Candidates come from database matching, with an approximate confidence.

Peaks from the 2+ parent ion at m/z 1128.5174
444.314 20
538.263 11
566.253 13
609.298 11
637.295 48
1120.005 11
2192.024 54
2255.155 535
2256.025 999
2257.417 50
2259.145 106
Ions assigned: 444.31 y(4); 1120.01 parent-NH3^2+; 2256.03 parent
Sequence: GPEYLTQM(+15.99)WHFMC(+57.02)DALIK
Assignment confidence: 30%
Lower-ranked matches: GPEYLTQMWHFM(+15.99)C(+57.02)DALIK (25%)
Localization is not certain.
Precursor neutral mass: 2255.020 Da

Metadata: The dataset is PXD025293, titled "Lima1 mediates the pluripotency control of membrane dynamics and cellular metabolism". Sampled organism(s): Mus musculus. Sample details: treatment: proximity-dependent biotinylation of Lima1 interactors; extract: anti-biotin antibody enrichment of biotinylated peptides. The peptides come from proteins digested with trypsin. Data were collected on timsTOF Pro. Where isotope peaks gave a fragment's charge, it was converted to its singly charged m/z.